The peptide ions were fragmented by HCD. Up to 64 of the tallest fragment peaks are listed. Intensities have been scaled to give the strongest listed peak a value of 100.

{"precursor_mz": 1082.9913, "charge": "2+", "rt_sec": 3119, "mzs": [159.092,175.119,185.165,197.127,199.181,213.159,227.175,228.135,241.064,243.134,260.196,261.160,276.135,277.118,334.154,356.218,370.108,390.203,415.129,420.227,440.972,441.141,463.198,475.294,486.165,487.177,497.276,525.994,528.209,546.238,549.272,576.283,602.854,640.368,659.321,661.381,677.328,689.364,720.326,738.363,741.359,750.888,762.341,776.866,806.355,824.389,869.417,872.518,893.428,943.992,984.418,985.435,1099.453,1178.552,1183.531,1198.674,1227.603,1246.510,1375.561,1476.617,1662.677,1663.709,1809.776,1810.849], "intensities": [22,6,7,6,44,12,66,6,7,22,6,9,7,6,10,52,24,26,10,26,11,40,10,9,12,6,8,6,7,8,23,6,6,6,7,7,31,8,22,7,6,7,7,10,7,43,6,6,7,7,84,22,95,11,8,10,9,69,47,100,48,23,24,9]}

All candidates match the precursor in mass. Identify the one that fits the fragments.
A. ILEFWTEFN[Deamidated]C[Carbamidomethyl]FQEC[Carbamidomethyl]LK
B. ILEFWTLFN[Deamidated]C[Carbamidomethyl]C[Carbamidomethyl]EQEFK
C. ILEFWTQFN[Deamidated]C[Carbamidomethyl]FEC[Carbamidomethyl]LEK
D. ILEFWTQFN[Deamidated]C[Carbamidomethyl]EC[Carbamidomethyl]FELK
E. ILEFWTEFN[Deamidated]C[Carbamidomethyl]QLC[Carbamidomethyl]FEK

Final answer: A, ILEFWTEFN[Deamidated]C[Carbamidomethyl]FQEC[Carbamidomethyl]LK.

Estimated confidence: high
Peak annotations: 159.09 -> imm(W) | 199.18 -> a2 | 227.18 -> b2 | 243.13 -> internal-LE | 260.20 -> y2 | 276.14 -> internal-FQ | 277.12 -> internal-EF | 334.15 -> internal-FW | 356.22 -> b3 | 390.20 -> internal-LEF | 420.23 -> y3 | 463.20 -> internal-EFW | 549.27 -> y4 | 576.28 -> internal-LEFW | 659.32 -> y5-18 | 677.33 -> y5 | 689.36 -> b5 | 824.39 -> y6 | 984.42 -> y7 | 1099.45 -> y8 | 1246.51 -> y9 | 1375.56 -> y10 | 1476.62 -> y11 | 1662.68 -> y12 | 1809.78 -> y13